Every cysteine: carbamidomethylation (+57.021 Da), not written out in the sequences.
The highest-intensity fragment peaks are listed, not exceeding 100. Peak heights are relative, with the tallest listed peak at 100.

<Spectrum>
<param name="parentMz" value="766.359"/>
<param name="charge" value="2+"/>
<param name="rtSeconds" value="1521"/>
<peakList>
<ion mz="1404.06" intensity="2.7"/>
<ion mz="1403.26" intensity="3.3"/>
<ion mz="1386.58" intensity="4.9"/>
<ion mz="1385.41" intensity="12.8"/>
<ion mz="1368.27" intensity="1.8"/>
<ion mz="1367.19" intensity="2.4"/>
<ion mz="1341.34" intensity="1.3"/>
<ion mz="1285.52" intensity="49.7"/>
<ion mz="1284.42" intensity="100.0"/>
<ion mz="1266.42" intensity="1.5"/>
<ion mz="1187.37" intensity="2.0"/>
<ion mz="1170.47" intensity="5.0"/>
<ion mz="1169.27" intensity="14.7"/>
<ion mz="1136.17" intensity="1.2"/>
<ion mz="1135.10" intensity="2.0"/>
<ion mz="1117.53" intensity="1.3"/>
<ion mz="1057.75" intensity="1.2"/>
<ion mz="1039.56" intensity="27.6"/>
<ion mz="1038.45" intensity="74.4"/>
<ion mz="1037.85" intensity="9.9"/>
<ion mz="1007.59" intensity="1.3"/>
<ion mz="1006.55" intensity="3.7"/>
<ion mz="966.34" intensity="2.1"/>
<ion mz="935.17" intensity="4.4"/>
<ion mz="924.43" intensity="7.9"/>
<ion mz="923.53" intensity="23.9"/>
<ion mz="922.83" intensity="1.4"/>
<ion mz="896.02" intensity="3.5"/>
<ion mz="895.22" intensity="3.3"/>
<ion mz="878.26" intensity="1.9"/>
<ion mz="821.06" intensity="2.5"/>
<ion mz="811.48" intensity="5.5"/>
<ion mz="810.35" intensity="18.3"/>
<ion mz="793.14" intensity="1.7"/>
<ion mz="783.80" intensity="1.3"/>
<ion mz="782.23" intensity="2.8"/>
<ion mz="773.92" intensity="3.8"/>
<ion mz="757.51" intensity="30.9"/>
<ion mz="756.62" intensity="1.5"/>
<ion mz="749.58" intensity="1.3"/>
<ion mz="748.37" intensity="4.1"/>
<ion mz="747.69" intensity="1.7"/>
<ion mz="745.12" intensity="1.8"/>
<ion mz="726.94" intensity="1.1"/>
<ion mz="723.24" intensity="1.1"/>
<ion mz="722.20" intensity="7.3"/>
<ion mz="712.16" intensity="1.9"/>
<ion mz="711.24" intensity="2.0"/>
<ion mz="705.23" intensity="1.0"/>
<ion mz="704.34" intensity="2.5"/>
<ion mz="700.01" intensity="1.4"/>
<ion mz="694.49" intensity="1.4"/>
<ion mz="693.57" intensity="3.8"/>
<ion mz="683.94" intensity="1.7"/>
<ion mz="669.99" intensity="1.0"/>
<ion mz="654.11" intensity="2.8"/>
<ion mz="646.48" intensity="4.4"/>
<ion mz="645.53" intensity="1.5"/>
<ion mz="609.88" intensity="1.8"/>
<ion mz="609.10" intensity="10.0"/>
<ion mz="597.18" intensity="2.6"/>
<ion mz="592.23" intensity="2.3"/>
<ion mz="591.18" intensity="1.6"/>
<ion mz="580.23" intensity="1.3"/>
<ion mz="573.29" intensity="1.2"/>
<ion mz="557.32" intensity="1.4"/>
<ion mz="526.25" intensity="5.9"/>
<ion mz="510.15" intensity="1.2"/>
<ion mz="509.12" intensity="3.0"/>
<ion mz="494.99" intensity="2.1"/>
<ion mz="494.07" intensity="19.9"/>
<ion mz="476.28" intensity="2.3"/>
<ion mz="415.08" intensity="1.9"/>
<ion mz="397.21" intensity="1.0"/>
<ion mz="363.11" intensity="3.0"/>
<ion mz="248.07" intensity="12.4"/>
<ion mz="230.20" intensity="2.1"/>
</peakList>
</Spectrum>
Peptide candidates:
- (pyro)-QEREAGGVLDMDTK: 99%
Mods: cyclisation to pyroglutamate on the N-terminus
Molecular formula: C62H102N18O25S
Share of listed intensity explained: 83%
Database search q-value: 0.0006
From protein: Formate acetyltransferase (C8U37_10827, A0A2T5IKY9)
Position in protein: 56-69
Protein's organism: Trichococcus patagoniensis
Precursor neutral mass: 1530.703 Da
Order not shown by the fragments: Q1-E2, R3-E4, G7-V8
Identified fragments: 248.07 y2, 363.11 y3, 494.07 y4, 609.10 y5, 722.20 y6, 935.17 y9, 1006.55 y10, 646.48 y12²⁺, 526.25 b4, 597.18 b5, 654.11 b6, 810.35 b8, 923.53 b9, 1038.45 b10, 1169.27 b11, 1284.42 b12, 1385.41 b13, 592.23 y5-NH3, 704.34 y6-H2O, 509.12 b4-NH3, 782.23 a8, 757.51 prec-H2O²⁺, 494.99 y4+i, 510.15 b4-NH3+i, 723.24 y6+i, 811.48 b8+i, 924.43 b9+i, 1007.59 y10+i, 1039.56 b10+i, 1170.47 b11+i, 1285.52 b12+i, 1386.58 b13+i

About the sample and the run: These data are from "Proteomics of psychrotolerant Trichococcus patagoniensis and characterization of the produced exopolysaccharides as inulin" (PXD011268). The sample under study is from Trichococcus patagoniensis. Experimental condition: strain: DSM 18806T; material: cells; treatment: growth at 30 °C; extract: French press lysate, in-gel tryptic digest; fraction: gel slice a. Protease: trypsin. Fragmentation was carried out by CID, with LTQ Orbitrap as the instrument. Fragment tolerance: 0.5 m/z.